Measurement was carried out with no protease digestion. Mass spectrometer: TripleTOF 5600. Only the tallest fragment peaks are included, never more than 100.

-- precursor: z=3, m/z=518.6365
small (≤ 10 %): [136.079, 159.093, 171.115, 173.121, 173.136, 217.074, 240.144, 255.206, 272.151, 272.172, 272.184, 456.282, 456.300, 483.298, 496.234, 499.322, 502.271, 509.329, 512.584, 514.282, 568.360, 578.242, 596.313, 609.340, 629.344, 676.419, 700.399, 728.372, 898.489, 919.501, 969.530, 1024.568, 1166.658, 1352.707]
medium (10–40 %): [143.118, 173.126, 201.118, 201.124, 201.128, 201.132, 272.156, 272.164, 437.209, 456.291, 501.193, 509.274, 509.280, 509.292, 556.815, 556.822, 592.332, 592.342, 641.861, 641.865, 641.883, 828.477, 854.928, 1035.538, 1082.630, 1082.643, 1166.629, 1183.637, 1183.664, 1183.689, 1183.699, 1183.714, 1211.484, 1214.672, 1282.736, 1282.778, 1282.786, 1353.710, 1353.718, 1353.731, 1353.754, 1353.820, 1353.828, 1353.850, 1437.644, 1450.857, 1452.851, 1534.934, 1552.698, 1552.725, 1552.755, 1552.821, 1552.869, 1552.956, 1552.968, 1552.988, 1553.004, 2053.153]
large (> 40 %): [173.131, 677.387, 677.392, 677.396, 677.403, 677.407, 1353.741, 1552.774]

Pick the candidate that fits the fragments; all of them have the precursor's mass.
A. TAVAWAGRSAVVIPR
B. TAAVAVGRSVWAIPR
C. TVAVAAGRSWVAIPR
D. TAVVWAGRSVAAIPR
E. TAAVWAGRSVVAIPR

(C)

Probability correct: 99%
Assigned peaks: 272.17 -> y2, 456.29 -> y4, 828.48 -> y7, 556.82 -> y10^2+, 1183.66 -> y11, 592.34 -> y11^2+, 1353.75 -> y13, 677.39 -> y13^2+, 1452.85 -> y14, 201.12 -> b2, 272.16 -> b3, 1282.74 -> b13, 641.87 -> b13^2+, 1024.57 -> y9-NH3, 1166.63 -> y11-NH3, 173.13 -> a2, 159.09 -> immonium W